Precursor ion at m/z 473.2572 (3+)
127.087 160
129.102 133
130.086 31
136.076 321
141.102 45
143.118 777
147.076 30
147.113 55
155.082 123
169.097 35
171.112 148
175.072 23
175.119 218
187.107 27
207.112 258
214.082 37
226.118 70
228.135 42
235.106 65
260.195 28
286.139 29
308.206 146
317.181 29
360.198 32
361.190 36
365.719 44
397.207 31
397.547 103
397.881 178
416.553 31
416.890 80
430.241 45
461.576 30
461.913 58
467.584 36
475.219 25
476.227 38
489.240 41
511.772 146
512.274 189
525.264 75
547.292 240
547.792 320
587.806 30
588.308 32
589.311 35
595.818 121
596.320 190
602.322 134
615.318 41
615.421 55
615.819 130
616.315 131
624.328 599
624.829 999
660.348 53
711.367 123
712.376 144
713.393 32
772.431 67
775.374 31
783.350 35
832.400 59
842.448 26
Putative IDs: {"GIGPAYEDKVGRR": 0.99}
PTMs: none; Elemental formula: C61H100N20O19; Backbone bonds with an ion: 8 of 12; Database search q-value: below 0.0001; Neutral mass: 1416.750 Da
Peak annotations: {"143.12": "a2", "624.33": "y11^2", "136.08": "imm Y", "547.79": "y9^2 13C", "207.11": "internal AY-CO", "547.29": "y9^2", "175.12": "y1", "127.09": "internal GP-CO", "171.11": "b2", "308.21": "y5^2", "511.77": "y8^2", "615.82": "y11-NH3^2", "155.08": "internal GP", "595.82": "y10^2", "397.55": "y10^3", "226.12": "internal GPA", "235.11": "internal AY", "141.10": "internal PA-CO", "430.24": "y7^2", "365.72": "y6^2", "228.14": "b3", "615.32": "y11-H2O^2", "467.58": "precursor-NH3^3", "169.10": "internal PA", "416.55": "y11^3", "842.45": "y7-NH3"}

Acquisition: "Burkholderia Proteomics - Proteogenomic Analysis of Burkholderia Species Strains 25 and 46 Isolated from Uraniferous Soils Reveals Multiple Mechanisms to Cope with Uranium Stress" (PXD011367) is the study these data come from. This one is from Burkholderia sp. H5.7(2011). Sample conditions: strain: SRS-46; genome: SAMN08567954; material: cells; treatment: uranyl nitrate; dose: 1000 µM uranium; time: 1 day; medium: 4 M medium with 0.04% yeast extract. Proteolysis: trypsin. These spectra were measured on Q Exactive.